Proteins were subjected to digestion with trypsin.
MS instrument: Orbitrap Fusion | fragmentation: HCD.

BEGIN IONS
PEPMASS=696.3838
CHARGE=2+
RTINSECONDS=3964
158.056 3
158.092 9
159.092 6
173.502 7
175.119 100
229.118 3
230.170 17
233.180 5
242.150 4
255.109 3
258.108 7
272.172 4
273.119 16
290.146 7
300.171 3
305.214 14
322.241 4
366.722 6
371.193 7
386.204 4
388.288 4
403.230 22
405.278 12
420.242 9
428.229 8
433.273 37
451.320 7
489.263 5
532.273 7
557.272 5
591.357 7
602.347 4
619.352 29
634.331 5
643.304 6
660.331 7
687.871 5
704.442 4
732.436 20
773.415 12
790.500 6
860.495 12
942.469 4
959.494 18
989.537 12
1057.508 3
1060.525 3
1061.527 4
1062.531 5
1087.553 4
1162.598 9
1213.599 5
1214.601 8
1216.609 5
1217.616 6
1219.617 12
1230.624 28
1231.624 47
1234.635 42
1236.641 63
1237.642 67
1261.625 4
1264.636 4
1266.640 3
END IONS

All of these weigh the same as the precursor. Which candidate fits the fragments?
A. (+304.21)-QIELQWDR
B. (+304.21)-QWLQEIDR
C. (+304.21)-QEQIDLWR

Choice B ((+304.21)-QWLQEIDR). Match counts for b and y ions: 4 for A, 12 for B and 3 for C.

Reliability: 99%
Ions assigned: y1 = 175.119, y2 = 290.146, y3 = 403.230, y4 = 532.273, y5 = 660.331, y6 = 773.415, y7 = 959.494, b1 = 433.273, b2 = 619.352, b3 = 732.436, b4 = 860.495, b5 = 989.537, y1-17 = 158.092, y2-17 = 273.119, y3-17 = 386.204, y5-17 = 643.304, y7-17 = 942.469, a1 = 405.278, a2 = 591.357, a3 = 704.442, prec-17^2 = 687.871, internal ID = 229.118, internal LQ = 242.150, internal QE = 258.108, internal WL = 300.171, internal LQE = 371.193, internal WLQ = 428.229, internal WLQE = 557.272, W immonium = 159.092, cleaved tag = 305.214